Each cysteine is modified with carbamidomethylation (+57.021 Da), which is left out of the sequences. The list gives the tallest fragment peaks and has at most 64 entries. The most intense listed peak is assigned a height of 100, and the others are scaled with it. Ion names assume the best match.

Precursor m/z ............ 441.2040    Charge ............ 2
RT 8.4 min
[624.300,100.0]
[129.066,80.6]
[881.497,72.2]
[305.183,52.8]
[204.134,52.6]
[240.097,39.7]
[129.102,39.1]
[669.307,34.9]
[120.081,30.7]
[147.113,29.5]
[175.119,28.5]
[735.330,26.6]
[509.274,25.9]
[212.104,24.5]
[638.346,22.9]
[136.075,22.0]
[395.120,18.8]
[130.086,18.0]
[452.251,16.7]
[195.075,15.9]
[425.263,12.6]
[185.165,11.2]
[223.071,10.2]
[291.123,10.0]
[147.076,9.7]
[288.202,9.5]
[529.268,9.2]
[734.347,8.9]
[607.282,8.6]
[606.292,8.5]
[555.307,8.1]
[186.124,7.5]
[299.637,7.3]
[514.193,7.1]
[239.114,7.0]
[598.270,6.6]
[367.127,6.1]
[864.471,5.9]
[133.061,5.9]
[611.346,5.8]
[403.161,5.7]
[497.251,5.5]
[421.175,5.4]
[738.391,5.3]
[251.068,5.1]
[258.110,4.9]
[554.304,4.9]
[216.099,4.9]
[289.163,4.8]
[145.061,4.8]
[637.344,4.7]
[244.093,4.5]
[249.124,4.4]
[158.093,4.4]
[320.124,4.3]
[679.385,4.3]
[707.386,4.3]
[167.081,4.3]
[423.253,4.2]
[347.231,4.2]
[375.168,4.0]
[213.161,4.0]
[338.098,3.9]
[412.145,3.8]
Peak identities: 120.081 F immonium; 129.102 y1-H2O; 130.086 y1-NH3; 147.113 y1; 186.124 y2-H2O; 204.134 y2; 216.099 internal-QD-CO; 240.097 b2-H2O; 244.093 internal-QD; 249.124 internal-FT; 258.110 b2; 305.183 y3; 320.124 internal-DGF; 412.145 b4-H2O; 421.175 internal-DGFT; 452.251 y4; 509.274 y5; 606.292 y6-H2O; 624.300 y6; 734.347 y7-H2O; 735.330 y7-NH3
Sequence: EQDGFTGK, probability 99%
Mods: none
Bond coverage: 6 of 7
Protein: Nestin (NES, P48681)
Position in protein: 984-991
Taxon: Homo sapiens
Neutral mass: 880.393 Da
Residues whose order the peaks leave open: E1-Q2

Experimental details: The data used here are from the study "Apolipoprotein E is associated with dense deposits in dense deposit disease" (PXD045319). Material from Homo sapiens was analysed. Proteins were proteolysed with trypsin.